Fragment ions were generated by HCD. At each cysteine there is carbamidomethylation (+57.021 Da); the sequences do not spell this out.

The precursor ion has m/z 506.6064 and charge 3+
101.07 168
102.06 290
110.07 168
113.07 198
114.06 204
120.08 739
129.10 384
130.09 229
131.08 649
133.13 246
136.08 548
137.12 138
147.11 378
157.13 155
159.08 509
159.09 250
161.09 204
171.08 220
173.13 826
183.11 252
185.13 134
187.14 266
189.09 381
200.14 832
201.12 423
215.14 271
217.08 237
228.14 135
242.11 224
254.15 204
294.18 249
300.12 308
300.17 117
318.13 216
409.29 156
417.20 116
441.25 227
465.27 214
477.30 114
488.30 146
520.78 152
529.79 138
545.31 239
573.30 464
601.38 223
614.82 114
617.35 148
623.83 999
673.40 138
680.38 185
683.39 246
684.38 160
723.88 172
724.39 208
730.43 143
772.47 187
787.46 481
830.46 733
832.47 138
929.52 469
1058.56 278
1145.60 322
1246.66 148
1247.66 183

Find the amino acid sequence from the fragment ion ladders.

A precursor at m/z 506.6064 with charge 3+ means a neutral mass of 1516.797 Da.

The y ions, taken from the C-terminus, build up from water plus a proton (19.018):
y1 147.11: +128.09 = K
y2 294.18: +147.07 = F
y3 441.25: +147.07 = F
y5 683.39: +242.14 = a gap that fits E + L/I, or K + N (order open)
y6 830.46: +147.07 = F
y7 929.52: +99.06 = V
y8 1058.56: +129.04 = E
y9 1145.60: +87.04 = S
y10 1246.66: +101.06 = T
Subtract the last y ion from the whole peptide (MH+): 271.14 = a gap that fits D + R (order open)

That gives [271.14]TSEVF[242.14]FFK; these steps do not settle the rest.

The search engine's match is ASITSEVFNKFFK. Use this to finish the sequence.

ASI weighs 271.153, for the gap of 271.14.
NK weighs 242.138, for the gap of 242.14.
Peptide mass: 1516.793 Da (calculated).

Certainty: 0.99
Labelled peaks: 147.11 y1, 294.18 y2, 441.25 y3, 683.39 y5, 830.46 y6, 929.52 y7, 465.27 y7 2+, 1058.56 y8, 529.79 y8 2+, 1145.60 y9, 573.30 y9 2+, 1246.66 y10, 623.83 y10 2+, 723.88 y12 2+, 159.08 b2, 129.10 y1-H2O, 130.09 y1-NH3, 520.78 y8-H2O 2+, 614.82 y10-H2O 2+, 254.15 b3-H2O, 131.08 a2, 161.09 int(TS-CO), 171.08 int(TS-H2O), 173.13 int(SI-CO), 183.11 int(SI-H2O), 187.14 int(IT-CO), 189.09 int(TS), 201.12 int(SI), 215.14 int(IT), 217.08 int(SE), 300.12 int(TSE-H2O), 318.13 int(TSE), 417.20 int(TSEV), 102.06 immonium E, 120.08 immonium F, 724.39 y12 2+ iso1, 1247.66 y10 iso1